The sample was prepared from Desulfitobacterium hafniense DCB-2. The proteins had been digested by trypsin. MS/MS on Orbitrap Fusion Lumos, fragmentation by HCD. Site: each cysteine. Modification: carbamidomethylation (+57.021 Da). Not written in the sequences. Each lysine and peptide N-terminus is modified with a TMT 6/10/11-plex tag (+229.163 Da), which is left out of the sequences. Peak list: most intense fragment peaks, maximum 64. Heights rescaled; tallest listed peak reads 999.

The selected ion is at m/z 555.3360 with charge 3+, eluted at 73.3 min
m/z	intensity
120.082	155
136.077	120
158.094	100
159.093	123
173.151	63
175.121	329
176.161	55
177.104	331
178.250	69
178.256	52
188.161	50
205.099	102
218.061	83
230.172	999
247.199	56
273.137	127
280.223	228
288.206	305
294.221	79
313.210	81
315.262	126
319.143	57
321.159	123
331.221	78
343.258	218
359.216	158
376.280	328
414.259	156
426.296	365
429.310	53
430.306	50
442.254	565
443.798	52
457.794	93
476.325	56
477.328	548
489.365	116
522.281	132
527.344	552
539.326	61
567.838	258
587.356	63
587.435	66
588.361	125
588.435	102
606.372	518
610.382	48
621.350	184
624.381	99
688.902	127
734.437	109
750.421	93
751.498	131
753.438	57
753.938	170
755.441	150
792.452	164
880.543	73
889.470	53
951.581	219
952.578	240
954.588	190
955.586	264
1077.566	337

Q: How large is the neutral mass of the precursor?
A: Neutral mass: 1662.986 Da; formula: (m/z − 1.00728) × 3.

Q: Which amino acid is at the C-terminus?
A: Arginine [R].

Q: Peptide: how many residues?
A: 10 residues long.

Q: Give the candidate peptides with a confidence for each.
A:
  KPTEYGIQ[Deamidated]LR (confidence 99%)

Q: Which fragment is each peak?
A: imm(Y) at 136.077; y1-17 at 158.094; y1 at 175.121; cleaved tag at 230.172; y2 at 288.206; b1^2+ at 294.221; b4^2+ at 457.794; b5^2+ at 539.326; b6^2+ at 567.838; y5 at 587.356; b1 at 587.435; b7^2+ at 624.381; b8^2+ at 688.902; y6 at 750.421; y9 at 1077.566

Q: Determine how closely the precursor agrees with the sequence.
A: Error +9.1 ppm vs. calculated m/z 555.3310.

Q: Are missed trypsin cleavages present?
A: Zero missed sites.